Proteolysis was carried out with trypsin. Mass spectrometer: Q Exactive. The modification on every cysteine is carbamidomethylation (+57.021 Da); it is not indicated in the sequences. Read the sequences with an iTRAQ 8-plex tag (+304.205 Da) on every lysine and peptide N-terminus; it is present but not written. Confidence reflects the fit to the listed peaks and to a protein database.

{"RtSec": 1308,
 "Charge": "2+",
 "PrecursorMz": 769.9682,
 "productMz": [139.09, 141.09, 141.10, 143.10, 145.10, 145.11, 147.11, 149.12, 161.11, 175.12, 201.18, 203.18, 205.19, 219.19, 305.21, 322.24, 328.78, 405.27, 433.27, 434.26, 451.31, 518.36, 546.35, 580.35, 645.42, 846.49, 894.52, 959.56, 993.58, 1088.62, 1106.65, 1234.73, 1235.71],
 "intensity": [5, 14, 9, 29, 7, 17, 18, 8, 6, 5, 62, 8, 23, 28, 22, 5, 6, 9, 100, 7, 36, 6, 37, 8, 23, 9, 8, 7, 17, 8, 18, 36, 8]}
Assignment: QLVSNLEK
Probability correct: 99%
Modified residues: only the fixed ones
Molecular formula: C54[13C]14H119N17[15N]2O20
Error: -4.6 ppm
Peak labels: b1 433.27 | b2 546.35 | y1 451.31 | b3 645.42 | intact tag 305.21 | y7 1106.65 | y6 993.58 | b5 846.49 | a1 405.27 | y2 580.35 | y5 894.52 | b7 1088.62 | a2 518.36